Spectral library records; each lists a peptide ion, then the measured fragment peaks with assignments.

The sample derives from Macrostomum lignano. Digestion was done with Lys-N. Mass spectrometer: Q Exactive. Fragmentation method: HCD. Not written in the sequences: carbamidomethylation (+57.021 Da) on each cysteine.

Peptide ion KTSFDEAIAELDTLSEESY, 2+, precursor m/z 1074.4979
[102.056,15][Imm-E]  [116.071,9]  [120.081,14][Imm-F]
[129.103,27]  [136.076,30][Imm-Y]  [159.092,11]
[165.055,11]  [171.077,9][internal-TS-H2O]  [182.082,77][y_1]
[187.145,7][internal-TL-CO]  [189.087,31][internal-TS]  [199.072,26][internal-DT-H2O]
[201.087,21][internal-EA]  [201.124,8][internal-LS]  [215.140,10][internal-TL]
[217.082,100][internal-DT]  [223.108,9]  [241.082,10][internal-EE-H2O]
[251.103,8][y_2-H2O]  [259.093,20][internal-EE]  [269.114,59][y_2]
[284.161,13][internal-TLS-H2O]  [302.172,7][internal-TLS]  [312.156,34][internal-LDT-H2O]
[314.171,12][internal-EAI]  [316.114,10][internal-DEA]  [328.114,27][internal-SEE-H2O]
[330.166,20][internal-LDT]  [346.125,57][internal-SEE]  [358.161,8][internal-ELD]
[362.135,13]  [380.146,19][y_3-H2O]  [398.157,12][y_3]
[399.188,8]  [415.147,14]  [429.198,15][internal-DEAI]
[433.157,21][internal-SEES]  [441.198,13]  [459.209,15][internal-ELDT]
[512.235,11]  [528.232,10]  [530.245,9]
[546.765,9][b_10++]  [550.216,11]  [579.277,18][b_5]
[596.221,11][y_5-H2O]  [614.232,7][y_5]  [625.320,10]
[643.331,10]  [702.340,9][b_13-H2O++]  [708.322,13][b_6]
[711.346,22][b_13++]  [761.349,9][b_7-H2O]  [779.358,33][b_7]
[864.450,12][a_8]  [874.432,10][b_8-H2O]  [892.443,69][b_8]
[963.480,31][b_9]  [1092.523,42][b_10]  [1205.607,22][b_11]
[1320.635,17][b_12]  [1403.672,10][b_13-H2O]  [1421.678,10][b_13]
[1534.769,9][b_14]
Estimated confidence: 99%